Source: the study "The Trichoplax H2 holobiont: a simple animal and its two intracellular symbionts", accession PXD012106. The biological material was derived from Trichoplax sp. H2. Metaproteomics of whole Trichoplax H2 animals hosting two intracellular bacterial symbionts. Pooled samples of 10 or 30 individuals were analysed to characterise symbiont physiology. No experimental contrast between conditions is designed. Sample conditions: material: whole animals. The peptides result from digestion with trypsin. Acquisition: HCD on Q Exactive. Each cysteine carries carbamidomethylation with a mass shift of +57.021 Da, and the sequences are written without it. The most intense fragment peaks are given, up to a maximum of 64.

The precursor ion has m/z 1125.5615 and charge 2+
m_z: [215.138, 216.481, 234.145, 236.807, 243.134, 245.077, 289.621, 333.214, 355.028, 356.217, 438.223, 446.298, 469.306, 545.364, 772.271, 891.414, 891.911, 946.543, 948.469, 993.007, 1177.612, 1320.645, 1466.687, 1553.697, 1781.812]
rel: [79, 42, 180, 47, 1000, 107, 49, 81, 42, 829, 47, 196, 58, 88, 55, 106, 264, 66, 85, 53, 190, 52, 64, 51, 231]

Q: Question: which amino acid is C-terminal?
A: The residue is lysine (K).

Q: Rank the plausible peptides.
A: IEILPMSCEGSSTNWVLVSK - 0.99

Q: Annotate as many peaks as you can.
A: 243.134 b2, 356.217 b3, 1781.812 y16, 446.298 y4, 1177.612 y11, 234.145 y2, 891.414 y16 2+, 545.364 y5, 333.214 y3, 215.138 a2, 946.543 y8, 1466.687 y13, 469.306 b4, 1553.697 y14

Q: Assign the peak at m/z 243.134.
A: The peak at m/z 243.134 comes from b2, that is, the first 2 residues (IE), charge 1+.